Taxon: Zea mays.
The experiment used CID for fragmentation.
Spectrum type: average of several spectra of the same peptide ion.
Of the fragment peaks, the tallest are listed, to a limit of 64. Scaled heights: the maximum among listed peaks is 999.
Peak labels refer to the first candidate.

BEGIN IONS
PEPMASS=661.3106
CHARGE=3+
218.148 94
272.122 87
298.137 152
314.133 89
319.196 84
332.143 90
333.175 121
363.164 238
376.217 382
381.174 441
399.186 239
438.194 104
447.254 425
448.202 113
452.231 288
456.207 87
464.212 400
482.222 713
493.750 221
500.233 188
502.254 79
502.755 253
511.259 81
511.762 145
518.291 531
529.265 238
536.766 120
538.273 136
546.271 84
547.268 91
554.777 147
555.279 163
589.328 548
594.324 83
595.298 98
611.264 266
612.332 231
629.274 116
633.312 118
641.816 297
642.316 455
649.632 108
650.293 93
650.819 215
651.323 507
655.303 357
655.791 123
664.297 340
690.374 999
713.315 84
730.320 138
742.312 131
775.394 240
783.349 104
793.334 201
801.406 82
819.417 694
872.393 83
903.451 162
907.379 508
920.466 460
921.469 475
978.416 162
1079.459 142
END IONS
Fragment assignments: 272.12 [internal-VDG], 333.18 [y3], 448.20 [y4], 452.23 [b8 2+], 464.21 [internal-YQTA], 493.75 [b9-H2O 2+], 502.76 [b9 2+], 529.27 [y5-H2O], 538.27 [b10 2+], 547.27 [y5], 594.32 [b6-H2O], 595.30 [b11 2+], 612.33 [b6], 655.30 [prec-H2O 3+], 775.39 [b7], 793.33 [y7], 903.45 [b8], 907.38 [y8], 978.42 [y9], 1079.46 [y10]
Hits:
- KPAVESYQTANMDVDGEK (confidence 99%)
Mods: none
Formula: C83H132N22O32S
Share of listed intensity explained: 27%